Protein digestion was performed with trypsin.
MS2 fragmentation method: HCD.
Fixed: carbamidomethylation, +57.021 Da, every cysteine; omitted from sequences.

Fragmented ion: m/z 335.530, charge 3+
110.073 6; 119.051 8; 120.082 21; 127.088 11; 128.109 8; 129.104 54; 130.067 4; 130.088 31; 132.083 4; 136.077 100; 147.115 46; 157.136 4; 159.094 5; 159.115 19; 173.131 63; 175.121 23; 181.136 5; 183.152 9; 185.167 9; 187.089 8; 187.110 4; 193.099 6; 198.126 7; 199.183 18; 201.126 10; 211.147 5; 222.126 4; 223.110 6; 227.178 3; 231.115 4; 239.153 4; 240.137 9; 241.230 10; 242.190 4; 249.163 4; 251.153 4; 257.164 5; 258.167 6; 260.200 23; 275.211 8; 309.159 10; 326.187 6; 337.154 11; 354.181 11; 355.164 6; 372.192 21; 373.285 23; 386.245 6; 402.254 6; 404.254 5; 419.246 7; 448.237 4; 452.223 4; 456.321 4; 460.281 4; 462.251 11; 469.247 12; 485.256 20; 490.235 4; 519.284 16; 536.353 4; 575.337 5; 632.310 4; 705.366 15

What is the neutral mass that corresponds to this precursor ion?
A neutral mass of 1003.568 Da follows from (m/z − 1.00728) × 3.

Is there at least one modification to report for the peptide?
No reportable modification.

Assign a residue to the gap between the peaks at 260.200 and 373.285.
The peaks are 113.085 apart, matching leucine or isoleucine (L/I) with residue mass 113.084.

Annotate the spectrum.
y1 = 147.12; y2 = 260.20; y3 = 373.29; y4 = 536.35; b2 = 257.16; b3 = 372.19; b4 = 469.25; b5 = 632.31; y1-H2O = 129.10; y1-NH3 = 130.09; y2-H2O = 242.19; b2-H2O = 239.15; b2-NH3 = 240.14; b2-H2O^2 = 120.08; b3-H2O = 354.18; b3-NH3 = 355.16; b4-NH3 = 452.22; imm. Y = 136.08

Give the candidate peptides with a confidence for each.
KQDPYLLK 99%

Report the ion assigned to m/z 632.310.
The ion b5 gives the peak at m/z 632.310; it corresponds to the first 5 residues (KQDPY), charge 1+.

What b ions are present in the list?
b2, b3, b4 and b5.